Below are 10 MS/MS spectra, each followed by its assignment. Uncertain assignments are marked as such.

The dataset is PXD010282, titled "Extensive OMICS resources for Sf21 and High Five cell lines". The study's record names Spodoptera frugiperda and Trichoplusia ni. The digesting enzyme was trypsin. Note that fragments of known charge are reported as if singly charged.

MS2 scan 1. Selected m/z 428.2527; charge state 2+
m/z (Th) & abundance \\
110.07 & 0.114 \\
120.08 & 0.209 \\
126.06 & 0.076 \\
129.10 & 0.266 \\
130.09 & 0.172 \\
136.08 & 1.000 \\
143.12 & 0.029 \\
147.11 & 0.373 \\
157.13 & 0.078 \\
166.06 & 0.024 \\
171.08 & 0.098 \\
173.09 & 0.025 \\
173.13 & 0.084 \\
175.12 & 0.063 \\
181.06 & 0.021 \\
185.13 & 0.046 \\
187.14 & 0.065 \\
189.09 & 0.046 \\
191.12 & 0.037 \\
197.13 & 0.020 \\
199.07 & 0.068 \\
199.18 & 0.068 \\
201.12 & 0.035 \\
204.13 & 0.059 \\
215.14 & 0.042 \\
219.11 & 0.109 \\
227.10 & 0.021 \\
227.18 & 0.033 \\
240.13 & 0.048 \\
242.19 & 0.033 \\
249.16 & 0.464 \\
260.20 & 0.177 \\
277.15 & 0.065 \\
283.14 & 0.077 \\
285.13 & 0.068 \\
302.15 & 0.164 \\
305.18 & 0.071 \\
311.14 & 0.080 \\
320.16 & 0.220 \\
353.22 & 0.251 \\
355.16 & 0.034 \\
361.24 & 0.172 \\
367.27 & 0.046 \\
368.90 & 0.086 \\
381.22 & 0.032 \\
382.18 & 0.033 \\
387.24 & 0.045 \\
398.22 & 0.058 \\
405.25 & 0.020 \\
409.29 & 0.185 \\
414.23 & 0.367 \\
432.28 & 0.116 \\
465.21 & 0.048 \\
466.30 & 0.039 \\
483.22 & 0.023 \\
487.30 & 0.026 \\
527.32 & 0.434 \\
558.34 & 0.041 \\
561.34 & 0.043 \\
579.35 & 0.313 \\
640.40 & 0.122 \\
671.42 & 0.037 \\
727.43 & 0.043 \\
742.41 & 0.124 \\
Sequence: no peptide assigned

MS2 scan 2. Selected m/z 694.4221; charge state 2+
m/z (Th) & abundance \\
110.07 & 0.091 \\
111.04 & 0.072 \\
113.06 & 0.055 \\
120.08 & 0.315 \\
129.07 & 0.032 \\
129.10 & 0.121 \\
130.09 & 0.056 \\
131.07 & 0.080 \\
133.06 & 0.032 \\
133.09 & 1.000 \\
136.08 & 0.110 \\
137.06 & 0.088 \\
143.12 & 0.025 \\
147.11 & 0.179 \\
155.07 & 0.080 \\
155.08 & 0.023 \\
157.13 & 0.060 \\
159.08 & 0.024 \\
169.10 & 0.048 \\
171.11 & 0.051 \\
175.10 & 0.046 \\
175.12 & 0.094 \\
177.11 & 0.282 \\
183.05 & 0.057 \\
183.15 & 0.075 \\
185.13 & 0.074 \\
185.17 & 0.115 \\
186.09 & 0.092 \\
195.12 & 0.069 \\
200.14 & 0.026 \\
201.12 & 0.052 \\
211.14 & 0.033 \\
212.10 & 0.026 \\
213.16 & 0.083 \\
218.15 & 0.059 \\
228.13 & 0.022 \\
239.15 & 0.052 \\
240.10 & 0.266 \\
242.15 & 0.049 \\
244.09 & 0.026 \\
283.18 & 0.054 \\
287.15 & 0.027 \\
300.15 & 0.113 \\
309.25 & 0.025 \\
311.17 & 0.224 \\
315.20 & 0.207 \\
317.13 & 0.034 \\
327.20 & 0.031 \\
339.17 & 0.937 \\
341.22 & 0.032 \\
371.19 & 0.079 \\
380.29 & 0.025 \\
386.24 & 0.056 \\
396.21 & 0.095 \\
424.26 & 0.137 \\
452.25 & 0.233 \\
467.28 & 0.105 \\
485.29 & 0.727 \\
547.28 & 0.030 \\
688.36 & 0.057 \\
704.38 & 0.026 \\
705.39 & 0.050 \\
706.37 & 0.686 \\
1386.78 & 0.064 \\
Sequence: unknown

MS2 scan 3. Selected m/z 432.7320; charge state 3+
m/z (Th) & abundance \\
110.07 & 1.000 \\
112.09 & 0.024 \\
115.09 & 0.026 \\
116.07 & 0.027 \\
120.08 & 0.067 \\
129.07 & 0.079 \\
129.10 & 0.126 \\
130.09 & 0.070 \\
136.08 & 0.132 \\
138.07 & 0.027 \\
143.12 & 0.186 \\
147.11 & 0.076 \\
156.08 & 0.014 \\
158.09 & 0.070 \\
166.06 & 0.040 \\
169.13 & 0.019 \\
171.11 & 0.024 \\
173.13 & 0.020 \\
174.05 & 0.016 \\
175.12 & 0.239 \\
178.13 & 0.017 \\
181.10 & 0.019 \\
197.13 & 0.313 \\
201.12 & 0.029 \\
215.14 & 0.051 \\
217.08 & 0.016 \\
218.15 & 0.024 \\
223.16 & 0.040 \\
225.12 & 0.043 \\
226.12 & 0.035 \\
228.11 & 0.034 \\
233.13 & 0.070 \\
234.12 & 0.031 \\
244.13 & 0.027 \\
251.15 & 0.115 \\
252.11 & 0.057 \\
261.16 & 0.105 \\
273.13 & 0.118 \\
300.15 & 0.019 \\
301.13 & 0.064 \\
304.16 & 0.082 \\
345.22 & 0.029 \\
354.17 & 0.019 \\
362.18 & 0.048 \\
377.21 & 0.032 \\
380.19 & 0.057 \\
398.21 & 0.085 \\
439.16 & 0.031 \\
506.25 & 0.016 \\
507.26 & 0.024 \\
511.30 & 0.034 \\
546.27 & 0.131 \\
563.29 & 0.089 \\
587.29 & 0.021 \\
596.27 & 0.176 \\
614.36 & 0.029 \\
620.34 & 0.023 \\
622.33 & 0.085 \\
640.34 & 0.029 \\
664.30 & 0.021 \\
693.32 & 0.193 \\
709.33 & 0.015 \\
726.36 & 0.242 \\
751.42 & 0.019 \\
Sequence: no confident match

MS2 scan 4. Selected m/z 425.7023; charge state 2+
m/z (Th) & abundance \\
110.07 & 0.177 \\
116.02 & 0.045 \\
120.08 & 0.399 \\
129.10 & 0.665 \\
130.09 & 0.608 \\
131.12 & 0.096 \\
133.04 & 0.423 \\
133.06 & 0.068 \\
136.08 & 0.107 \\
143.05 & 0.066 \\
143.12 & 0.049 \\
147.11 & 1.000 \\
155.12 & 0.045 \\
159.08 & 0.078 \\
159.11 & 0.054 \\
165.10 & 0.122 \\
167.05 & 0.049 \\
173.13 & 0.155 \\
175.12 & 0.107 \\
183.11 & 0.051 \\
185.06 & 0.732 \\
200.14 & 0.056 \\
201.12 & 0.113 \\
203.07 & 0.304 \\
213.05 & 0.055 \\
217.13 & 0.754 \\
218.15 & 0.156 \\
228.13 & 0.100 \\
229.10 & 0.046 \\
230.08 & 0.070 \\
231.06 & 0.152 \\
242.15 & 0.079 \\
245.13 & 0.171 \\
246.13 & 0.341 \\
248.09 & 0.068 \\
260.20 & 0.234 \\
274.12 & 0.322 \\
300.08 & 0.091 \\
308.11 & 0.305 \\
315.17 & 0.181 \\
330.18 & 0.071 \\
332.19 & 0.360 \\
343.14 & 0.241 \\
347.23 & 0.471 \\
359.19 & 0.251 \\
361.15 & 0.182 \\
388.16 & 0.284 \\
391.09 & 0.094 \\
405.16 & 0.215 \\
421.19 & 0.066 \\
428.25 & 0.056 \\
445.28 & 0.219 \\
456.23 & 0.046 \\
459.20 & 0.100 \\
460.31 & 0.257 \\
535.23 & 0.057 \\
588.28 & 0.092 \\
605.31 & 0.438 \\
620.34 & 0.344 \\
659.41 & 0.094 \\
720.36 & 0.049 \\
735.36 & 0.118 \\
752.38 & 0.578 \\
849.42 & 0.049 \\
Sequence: DDC(+57.02)LSIK
ID confidence: 0.95
Peak labels: 147.11 (y1) | 260.20 (y2) | 347.23 (y3) | 460.31 (y4) | 620.34 (y5) | 735.36 (y6) | 231.06 (b2) | 391.09 (b3) | 129.10 (y1-H2O) | 130.09 (y1-NH3) | 213.05 (b2-H2O) | 203.07 (a2) | 343.14 (C(+57.02)LS-H2O internal) | 361.15 (C(+57.02)LS internal) | 133.04 (imm C(cam))

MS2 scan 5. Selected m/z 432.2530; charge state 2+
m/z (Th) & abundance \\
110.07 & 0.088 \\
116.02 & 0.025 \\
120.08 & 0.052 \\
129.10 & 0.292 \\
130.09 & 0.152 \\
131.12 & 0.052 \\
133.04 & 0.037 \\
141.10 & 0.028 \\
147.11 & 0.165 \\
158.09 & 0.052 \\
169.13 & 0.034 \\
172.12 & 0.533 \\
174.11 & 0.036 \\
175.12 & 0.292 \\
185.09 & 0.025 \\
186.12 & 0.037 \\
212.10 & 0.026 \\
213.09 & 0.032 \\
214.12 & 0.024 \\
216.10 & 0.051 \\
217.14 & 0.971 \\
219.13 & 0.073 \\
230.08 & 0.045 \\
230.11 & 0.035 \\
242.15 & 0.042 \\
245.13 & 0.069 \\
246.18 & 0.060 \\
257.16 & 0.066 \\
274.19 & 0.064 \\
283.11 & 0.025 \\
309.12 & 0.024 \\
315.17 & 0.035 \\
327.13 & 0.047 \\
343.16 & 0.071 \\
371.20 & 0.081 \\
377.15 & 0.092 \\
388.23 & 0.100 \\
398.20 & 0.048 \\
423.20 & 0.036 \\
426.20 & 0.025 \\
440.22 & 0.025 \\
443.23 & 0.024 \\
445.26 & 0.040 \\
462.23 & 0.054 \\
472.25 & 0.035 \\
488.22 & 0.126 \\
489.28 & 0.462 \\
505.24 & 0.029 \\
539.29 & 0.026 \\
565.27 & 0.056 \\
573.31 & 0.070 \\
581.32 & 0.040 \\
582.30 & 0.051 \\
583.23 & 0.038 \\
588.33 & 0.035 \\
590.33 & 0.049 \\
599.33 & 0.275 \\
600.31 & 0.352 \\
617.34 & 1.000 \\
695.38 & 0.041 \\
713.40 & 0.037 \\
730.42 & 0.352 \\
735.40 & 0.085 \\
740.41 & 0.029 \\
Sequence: KFDNIVK
ID confidence: 0.65
Alternative assignments: KFDNLVK - 0.05
Peak labels (best match): 147.11 (y1) | 246.18 (y2) | 588.33 (y5) | 735.40 (y6) | 505.24 (b4) | 129.10 (y1-H2O) | 130.09 (y1-NH3) | 488.22 (b4-NH3) | 600.31 (b5-H2O) | 120.08 (imm F)

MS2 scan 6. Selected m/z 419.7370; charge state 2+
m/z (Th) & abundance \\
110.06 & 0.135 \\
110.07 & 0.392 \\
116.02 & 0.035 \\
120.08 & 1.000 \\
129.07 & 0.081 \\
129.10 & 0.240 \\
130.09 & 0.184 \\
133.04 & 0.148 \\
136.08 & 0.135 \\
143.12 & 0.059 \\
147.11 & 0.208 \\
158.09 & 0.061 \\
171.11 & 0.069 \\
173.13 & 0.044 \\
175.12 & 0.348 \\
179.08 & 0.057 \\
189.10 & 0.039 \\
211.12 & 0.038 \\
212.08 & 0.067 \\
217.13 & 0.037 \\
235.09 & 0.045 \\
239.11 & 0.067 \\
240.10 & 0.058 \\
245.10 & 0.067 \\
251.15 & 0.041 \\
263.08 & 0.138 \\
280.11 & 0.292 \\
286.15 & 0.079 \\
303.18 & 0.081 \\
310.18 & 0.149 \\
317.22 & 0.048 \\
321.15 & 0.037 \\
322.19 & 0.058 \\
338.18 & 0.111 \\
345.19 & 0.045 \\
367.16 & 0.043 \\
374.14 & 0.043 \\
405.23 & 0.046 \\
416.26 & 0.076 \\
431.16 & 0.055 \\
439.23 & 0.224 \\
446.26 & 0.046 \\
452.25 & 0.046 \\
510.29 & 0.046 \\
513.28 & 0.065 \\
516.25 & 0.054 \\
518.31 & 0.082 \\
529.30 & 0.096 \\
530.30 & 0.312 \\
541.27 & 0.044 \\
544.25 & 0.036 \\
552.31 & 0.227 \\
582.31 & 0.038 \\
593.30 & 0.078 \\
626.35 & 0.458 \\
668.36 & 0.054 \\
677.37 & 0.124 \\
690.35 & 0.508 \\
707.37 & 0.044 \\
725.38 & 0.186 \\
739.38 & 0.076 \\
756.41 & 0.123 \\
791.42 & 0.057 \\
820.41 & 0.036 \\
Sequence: LGSASLYK
ID confidence: 0.75
Peak labels: 147.11 (y1) | 310.18 (y2) | 510.29 (y4) | 668.36 (y6) | 725.38 (y7) | 171.11 (b2) | 529.30 (b6) | 129.10 (y1-H2O) | 130.09 (y1-NH3) | 707.37 (y7-H2O) | 143.12 (a2) | 136.08 (imm Y)

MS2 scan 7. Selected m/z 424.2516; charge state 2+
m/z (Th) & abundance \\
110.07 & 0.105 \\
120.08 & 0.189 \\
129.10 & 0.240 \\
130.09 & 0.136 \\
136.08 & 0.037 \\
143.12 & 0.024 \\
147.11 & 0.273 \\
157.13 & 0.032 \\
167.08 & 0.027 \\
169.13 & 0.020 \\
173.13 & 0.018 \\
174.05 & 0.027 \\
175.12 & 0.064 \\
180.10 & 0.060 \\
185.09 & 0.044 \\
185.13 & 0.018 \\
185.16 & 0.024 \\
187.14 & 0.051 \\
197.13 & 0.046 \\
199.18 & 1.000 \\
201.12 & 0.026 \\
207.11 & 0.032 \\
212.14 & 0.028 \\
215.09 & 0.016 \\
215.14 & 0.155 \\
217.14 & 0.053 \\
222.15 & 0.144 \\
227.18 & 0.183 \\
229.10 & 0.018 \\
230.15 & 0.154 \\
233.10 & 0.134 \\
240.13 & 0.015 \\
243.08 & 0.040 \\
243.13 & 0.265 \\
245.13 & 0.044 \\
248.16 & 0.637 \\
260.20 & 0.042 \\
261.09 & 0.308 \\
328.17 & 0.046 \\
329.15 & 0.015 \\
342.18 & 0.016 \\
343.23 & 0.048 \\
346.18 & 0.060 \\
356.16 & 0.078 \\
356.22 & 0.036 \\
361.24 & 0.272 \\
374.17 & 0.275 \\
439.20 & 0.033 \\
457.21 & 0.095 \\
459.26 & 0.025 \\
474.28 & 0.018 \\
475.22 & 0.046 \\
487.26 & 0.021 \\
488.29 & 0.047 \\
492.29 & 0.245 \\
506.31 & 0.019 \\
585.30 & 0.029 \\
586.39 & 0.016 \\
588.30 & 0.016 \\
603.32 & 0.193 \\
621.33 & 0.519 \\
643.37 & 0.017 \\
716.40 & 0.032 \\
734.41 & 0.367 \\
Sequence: LLEMLTK
ID confidence: 0.95
Peak labels: 147.11 (y1) | 248.16 (y2) | 361.24 (y3) | 492.29 (y4) | 621.33 (y5) | 734.41 (y6) | 227.18 (b2) | 356.22 (b3) | 487.26 (b4) | 129.10 (y1-H2O) | 130.09 (y1-NH3) | 230.15 (y2-H2O) | 343.23 (y3-H2O) | 474.28 (y4-H2O) | 603.32 (y5-H2O) | 716.40 (y6-H2O) | 199.18 (a2) | 459.26 (a4) | 187.14 (LT-CO internal) | 197.13 (LT-H2O internal) | 215.14 (LT internal) | 217.14 (ML-CO internal) | 233.10 (EM-CO internal) | 243.08 (EM-H2O internal) | 243.13 (LE internal) | 245.13 (ML internal) | 261.09 (EM internal) | 328.17 (MLT-H2O internal) | 346.18 (MLT internal) | 356.16 (LEM-H2O internal) | 374.17 (LEM internal) | 475.22 (EMLT internal)

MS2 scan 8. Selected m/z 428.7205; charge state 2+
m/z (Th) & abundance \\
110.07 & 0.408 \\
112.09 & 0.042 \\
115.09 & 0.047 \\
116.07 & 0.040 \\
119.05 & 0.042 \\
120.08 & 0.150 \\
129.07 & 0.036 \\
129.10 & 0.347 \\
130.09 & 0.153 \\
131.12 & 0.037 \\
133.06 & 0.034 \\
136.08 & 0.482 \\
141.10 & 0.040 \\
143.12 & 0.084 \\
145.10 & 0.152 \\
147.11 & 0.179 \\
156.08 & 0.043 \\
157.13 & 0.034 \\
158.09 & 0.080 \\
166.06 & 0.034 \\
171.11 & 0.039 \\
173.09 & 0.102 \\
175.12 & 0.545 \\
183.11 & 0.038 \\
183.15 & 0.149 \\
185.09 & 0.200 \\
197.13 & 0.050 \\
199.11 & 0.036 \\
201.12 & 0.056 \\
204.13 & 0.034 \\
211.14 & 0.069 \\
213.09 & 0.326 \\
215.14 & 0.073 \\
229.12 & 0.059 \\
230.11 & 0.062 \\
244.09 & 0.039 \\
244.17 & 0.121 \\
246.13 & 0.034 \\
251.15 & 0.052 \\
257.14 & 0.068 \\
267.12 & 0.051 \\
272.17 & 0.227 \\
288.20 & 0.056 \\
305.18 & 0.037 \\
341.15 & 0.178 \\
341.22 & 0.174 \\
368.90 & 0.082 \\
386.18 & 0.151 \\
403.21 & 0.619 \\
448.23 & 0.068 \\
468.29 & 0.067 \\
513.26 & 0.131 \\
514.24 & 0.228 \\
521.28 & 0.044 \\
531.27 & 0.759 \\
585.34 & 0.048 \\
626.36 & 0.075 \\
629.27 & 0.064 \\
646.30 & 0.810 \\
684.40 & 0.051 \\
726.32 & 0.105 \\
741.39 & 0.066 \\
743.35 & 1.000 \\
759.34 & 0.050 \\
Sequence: LPDQPMR
ID confidence: 0.95
Peak labels: 175.12 (y1) | 403.21 (y3) | 531.27 (y4) | 646.30 (y5) | 743.35 (y6) | 211.14 (b2) | 158.09 (y1-NH3) | 386.18 (y3-NH3) | 513.26 (y4-H2O) | 514.24 (y4-NH3) | 629.27 (y5-NH3) | 726.32 (y6-NH3) | 183.15 (a2) | 185.09 (PD-CO internal) | 213.09 (PD internal) | 244.09 (DQ internal) | 341.15 (PDQ internal) | 112.09 (imm R-NH3)

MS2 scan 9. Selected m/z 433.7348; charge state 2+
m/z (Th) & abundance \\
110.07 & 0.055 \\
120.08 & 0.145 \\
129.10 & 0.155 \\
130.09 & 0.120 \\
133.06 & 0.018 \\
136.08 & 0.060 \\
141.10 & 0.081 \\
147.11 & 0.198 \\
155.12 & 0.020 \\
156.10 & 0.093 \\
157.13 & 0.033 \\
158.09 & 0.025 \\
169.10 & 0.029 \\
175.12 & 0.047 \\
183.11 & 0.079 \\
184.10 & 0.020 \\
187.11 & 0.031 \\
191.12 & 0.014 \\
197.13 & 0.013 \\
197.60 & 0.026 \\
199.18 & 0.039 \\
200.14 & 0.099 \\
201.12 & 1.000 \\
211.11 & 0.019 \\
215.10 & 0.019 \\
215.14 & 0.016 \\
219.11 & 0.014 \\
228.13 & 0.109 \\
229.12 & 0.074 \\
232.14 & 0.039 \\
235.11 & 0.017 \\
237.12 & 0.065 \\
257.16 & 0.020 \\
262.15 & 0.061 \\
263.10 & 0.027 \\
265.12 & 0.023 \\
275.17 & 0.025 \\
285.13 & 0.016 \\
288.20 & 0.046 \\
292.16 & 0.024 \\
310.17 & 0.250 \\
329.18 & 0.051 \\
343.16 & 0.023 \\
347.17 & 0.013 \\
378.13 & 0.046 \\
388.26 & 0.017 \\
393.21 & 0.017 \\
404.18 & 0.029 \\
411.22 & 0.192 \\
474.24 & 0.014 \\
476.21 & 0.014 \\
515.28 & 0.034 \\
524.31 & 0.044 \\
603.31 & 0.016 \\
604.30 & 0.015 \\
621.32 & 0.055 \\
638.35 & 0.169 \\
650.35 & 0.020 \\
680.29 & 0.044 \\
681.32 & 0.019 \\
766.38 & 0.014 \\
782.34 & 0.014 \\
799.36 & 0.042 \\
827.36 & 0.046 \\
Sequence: DINITYK
ID confidence: 0.85
Peak labels: 147.11 (y1) | 310.17 (y2) | 411.22 (y3) | 524.31 (y4) | 638.35 (y5) | 229.12 (b2) | 343.16 (b3) | 129.10 (y1-H2O) | 130.09 (y1-NH3) | 292.16 (y2-H2O) | 393.21 (y3-H2O) | 621.32 (y5-NH3) | 211.11 (b2-H2O) | 201.12 (a2) | 197.13 (IT-H2O internal) | 200.14 (IN-CO internal) | 215.14 (IT internal) | 228.13 (IN internal) | 237.12 (TY-CO internal) | 265.12 (TY internal) | 329.18 (NIT internal) | 136.08 (imm Y)

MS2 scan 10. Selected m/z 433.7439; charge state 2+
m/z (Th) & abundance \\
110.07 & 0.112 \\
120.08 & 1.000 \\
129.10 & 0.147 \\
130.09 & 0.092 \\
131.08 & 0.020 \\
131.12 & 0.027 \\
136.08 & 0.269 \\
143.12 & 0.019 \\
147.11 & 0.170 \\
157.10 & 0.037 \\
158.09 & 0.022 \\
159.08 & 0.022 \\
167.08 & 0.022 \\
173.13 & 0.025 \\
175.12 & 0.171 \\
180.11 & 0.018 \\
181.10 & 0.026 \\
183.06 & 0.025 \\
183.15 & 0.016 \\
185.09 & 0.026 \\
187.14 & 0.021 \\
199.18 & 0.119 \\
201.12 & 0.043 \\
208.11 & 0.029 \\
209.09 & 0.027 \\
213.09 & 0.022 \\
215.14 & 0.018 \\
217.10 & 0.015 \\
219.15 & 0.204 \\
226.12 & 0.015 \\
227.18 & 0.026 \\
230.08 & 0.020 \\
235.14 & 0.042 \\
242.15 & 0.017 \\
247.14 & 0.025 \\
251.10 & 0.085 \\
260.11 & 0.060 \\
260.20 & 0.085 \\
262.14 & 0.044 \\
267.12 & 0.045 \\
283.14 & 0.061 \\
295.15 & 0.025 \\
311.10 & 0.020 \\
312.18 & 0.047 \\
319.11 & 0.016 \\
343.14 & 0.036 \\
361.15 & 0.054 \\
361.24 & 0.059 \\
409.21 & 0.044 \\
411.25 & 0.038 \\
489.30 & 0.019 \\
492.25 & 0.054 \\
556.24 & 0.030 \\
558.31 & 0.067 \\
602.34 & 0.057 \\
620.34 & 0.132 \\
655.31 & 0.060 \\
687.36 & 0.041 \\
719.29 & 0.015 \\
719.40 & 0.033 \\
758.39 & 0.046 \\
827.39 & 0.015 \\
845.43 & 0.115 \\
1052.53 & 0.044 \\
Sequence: FVMQTLK
ID confidence: 0.95
Peak labels: 147.11 (y1) | 260.20 (y2) | 361.24 (y3) | 489.30 (y4) | 620.34 (y5) | 247.14 (b2) | 129.10 (y1-H2O) | 130.09 (y1-NH3) | 219.15 (a2) | 187.14 (TL-CO internal) | 215.14 (TL internal) | 260.11 (MQ internal) | 343.14 (MQT-H2O internal) | 361.15 (MQT internal) | 120.08 (imm F)